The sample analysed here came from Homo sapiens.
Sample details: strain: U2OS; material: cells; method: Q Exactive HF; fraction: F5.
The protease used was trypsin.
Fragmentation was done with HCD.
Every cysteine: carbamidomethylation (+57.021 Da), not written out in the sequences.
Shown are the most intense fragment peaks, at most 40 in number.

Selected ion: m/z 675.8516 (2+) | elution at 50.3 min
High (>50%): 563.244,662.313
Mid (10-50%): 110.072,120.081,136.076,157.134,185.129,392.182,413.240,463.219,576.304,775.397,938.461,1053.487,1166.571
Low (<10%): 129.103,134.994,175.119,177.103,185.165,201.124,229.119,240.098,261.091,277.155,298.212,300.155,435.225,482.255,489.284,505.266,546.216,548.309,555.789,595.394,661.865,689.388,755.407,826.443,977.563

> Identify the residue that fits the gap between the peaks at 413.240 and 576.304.
A gap of 163.064 fits tyrosine (Y), residue mass 163.063.

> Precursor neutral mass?
1349.689 Da. Working: subtract the proton mass 1.00728 from the m/z, then multiply by 2.

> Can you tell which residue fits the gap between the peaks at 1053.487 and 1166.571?
The gap equals 113.084 and corresponds to leucine or isoleucine (L/I), which has a residue mass of 113.084.

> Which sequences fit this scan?
LALDYIVPCMR
Estimated probability: 99%
Lower-ranked matches: nothing close

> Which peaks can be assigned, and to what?
563.244 y4, 662.313 y5, 775.397 y6, 1053.487 y8, 938.461 y7, 185.129 b2, 392.182 int(LDY), 157.134 a2, 576.304 b5, 1166.571 y9, 463.219 int(ALDY), 136.076 immonium Y, 413.240 b4, 300.155 int(ALD), 548.309 a5, 298.212 b3, 175.119 y1, 546.216 y4-NH3, 689.388 b6, 505.266 int(LDYI), 277.155 int(YI), 229.119 int(LD), 201.124 int(LD-CO)